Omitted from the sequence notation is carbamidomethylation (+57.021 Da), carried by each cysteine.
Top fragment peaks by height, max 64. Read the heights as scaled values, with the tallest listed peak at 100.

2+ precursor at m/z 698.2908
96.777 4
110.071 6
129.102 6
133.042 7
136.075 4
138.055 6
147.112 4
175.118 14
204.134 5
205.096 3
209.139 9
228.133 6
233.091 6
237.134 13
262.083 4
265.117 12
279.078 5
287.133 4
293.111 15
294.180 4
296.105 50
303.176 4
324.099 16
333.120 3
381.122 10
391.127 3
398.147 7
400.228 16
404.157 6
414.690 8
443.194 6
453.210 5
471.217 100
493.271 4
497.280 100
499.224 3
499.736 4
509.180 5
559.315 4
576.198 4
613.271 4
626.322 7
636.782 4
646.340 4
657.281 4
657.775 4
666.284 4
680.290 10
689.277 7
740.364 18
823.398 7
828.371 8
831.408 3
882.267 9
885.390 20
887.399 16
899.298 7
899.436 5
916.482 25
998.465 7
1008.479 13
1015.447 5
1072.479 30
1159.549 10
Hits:
1. CYGQM[+15.9949]NEPPGAR: almost certain
Chemical formula: C56H86N18O20S2; Error: -2.6 ppm; Share of listed intensity explained: 49%; Observed mass: 1394.567 Da; Cleavage: one end was not made by the enzyme; Order not shown by the fragments: C1-Y2, G10-A11
Interpreted peaks:
a1 133.04
immonium Y 136.08
y1 175.12
int(M[+15.9949]N) 262.08
a2 296.11
y3 303.18
b2 324.10
int(GQM[+15.9949]) 333.12
b3 381.12
int(M[+15.9949]NE) 391.13
y4 400.23
y5 497.28
y9-H2O++ 499.22
b4 509.18
y6 626.32
p-H2O++ 689.28
y7 740.36
y8-CH4SO 823.40
b7-NH3 882.27
y8 887.40
b7 899.30
y10-CH4SO 1008.48
y10 1072.48

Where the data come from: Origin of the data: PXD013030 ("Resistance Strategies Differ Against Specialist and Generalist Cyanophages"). The study examines how naturally resistant marine Synechococcus cyanobacteria resist infection by specialist and generalist cyanophages, and whether resistance acts outside the cell (blocking entry) or inside it (arrest during infection). Proteomics was run on cyanobacterial cultures infected with cyanophages, plus an uninfected culture. The sample: organism: Synechococcus; treatment: cyanophage infection. Proteins were proteolysed with trypsin. Measured on Q Exactive (HCD).